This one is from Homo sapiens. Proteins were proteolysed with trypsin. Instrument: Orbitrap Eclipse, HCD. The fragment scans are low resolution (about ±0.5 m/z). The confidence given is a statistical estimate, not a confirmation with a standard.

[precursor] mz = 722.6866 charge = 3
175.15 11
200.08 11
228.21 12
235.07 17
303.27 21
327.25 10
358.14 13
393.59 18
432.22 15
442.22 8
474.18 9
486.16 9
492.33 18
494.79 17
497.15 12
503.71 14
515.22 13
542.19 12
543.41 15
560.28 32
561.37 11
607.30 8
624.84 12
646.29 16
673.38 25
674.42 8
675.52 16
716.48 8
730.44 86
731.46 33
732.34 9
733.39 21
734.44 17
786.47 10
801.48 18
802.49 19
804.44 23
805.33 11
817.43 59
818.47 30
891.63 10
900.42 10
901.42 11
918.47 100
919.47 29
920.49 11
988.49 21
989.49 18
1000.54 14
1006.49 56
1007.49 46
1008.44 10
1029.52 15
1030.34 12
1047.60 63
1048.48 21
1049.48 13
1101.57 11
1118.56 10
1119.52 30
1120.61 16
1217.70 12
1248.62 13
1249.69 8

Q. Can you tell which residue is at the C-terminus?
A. Residue: arginine (R).

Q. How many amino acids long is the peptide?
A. It contains 21 residues.

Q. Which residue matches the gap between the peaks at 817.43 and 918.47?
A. Delta = 101.04; match: threonine (T) (residue mass 101.05).

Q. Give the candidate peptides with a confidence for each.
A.
1. HPLGSPGSASDLETSGLQEQR - 99%

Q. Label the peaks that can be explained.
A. y1 = 175.15, b2 = 235.07, y2 = 303.27, y3 = 432.22, b5 = 492.33, b11-H2O(2+) = 494.79, b11(2+) = 503.71, y4 = 560.28, b13(2+) = 624.84, b7 = 646.29, y5 = 673.38, y5+i = 674.42, b14(2+) = 675.52, y6 = 730.44, y6+i = 731.46, b8 = 733.39, b9-H2O = 786.47, b9 = 804.44, b9+i = 805.33, y7 = 817.43, y7+i = 818.47, y8 = 918.47, y8+i = 919.47, b11 = 1006.49, b11+i = 1007.49, y9-H2O = 1029.52, y9-H2O+i = 1030.34, y9 = 1047.60, y9+i = 1048.48, b12-H2O = 1101.57, b12 = 1119.52, b12+i = 1120.61, b13 = 1248.62, b13+i = 1249.69

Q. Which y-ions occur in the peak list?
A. y1, y2, y3, y4, y5, y6, y7, y8 and y9.

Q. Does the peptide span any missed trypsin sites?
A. No missed cleavages.

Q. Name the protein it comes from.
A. Natriuretic peptides B (NPPB, P16860), residues 27 to 47.